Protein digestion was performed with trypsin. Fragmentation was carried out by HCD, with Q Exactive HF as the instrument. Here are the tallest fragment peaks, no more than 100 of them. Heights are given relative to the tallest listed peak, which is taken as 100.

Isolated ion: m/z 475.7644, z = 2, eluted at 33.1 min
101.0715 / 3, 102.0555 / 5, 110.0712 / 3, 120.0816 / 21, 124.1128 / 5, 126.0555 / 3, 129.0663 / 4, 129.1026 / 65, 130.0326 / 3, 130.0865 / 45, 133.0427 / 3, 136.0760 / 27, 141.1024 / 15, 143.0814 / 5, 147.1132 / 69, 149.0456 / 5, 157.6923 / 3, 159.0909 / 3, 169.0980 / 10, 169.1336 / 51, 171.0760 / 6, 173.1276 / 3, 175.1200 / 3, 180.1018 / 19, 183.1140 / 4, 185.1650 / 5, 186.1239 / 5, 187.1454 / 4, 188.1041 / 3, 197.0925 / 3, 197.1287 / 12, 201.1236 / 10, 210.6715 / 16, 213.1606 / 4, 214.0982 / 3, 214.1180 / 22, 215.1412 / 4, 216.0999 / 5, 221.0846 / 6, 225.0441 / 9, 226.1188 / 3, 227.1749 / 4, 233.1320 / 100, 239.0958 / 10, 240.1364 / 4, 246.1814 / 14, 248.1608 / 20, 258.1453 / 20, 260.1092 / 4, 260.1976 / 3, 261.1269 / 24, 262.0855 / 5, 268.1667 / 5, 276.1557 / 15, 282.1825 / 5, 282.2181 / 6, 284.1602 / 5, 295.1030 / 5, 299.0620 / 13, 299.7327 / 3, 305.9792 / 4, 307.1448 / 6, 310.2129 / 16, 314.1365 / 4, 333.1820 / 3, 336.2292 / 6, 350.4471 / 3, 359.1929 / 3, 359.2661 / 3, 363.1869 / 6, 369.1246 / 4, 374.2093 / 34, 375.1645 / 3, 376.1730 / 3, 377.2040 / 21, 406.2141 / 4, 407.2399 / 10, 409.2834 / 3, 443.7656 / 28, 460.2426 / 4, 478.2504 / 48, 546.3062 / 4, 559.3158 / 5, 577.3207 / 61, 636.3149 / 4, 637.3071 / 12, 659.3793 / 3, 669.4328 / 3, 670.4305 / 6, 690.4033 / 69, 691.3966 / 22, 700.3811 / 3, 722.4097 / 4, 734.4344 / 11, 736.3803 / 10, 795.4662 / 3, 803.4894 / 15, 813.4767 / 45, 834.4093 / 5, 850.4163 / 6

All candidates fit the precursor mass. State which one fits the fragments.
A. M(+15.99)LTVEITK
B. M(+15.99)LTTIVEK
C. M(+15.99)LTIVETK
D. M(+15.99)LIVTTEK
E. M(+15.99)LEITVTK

Answer: D
The b and y ion matches total 5 for A, 5 for B, 6 for C, 9 for D and 5 for E.

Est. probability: 0.99
Ion assignments: y1 = 147.1132, y2 = 276.1557, y3 = 377.2040, y4 = 478.2504, y5 = 577.3207, y6 = 690.4033, y7 = 803.4894, b2 = 261.1269, b3 = 374.2093, y1-H2O = 129.1026, y1-NH3 = 130.0865, y2-H2O = 258.1453, y3-H2O = 359.1929, y4-H2O = 460.2426, b2-CH4SO = 197.1287, b3-CH4SO = 310.2129, b4-CH4SO = 409.2834, a2 = 233.1320, parent-CH4SO^2+ = 443.7656, internal VT-CO = 173.1276, internal VT-H2O = 183.1140, internal IV-CO = 185.1650, internal VT = 201.1236, internal IV = 213.1606, internal LI = 227.1749, E immonium = 102.0555